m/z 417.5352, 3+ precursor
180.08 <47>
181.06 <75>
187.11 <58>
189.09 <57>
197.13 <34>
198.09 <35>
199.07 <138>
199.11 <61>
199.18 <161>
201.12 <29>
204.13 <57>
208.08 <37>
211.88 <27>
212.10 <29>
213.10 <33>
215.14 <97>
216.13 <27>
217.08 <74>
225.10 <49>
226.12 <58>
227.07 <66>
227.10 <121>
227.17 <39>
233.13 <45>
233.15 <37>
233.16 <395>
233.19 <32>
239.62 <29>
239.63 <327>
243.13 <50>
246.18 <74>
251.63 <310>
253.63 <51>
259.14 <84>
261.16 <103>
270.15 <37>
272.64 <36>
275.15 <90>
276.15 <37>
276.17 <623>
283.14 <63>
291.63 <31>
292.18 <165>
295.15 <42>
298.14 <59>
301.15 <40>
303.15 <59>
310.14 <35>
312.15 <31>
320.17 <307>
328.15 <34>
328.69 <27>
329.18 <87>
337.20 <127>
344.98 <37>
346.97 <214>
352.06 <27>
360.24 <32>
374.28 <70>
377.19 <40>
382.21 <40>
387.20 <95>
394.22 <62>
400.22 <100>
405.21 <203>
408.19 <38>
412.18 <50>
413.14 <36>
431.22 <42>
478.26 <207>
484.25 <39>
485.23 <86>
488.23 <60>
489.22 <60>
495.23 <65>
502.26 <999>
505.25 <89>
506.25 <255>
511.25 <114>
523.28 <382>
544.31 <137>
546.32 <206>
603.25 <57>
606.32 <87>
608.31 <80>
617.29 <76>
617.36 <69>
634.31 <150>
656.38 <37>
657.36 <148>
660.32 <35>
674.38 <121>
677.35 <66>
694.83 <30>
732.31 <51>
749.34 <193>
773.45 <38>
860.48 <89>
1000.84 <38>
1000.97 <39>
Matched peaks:
- y2, 276.17
- y3, 405.21
- y4, 502.26
- y4²⁺, 251.63
- y5, 617.29
- b2, 320.17
- b3, 506.25
- b3²⁺, 253.63
- b4, 634.31
- b5, 749.34
- y2-NH3, 259.14
- y3-H2O, 387.20
- y4-H2O, 484.25
- y4-NH3, 485.23
- b2-NH3, 303.15
- b3-NH3, 489.22
- b5-NH3, 732.31
- a2, 292.18
- a3, 478.26
- a4, 606.32
- internal PE-CO, 199.11
- internal PE, 227.10
- internal PET-H2O, 310.14
- internal PET, 328.15
Assignment: RYWQDPETR
Confidence: 99%
PTMs: none
Molecular formula: C55H79N17O17
Cleavages seen: 6 of 8
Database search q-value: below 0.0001
Protein match: Methionine--tRNA ligase (metG, P59077)
Taxon: Chlorobaculum tepidum
Neutral mass: 1249.584 Da
Residues the ladder does not order: R1-Y2, T8-R9
Probably co-isolated: FIESVQGDKVK [z=3] - y2 246.18, b2 261.16, y3 374.28, y5 546.32, y6 674.38, y7 773.45, y8 860.48

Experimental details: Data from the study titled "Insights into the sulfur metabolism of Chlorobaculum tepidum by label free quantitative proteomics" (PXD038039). In terms of species, the sample is from Chlorobaculum tepidum TLS. Proteolytic enzyme: trypsin. Fragmentation | HCD.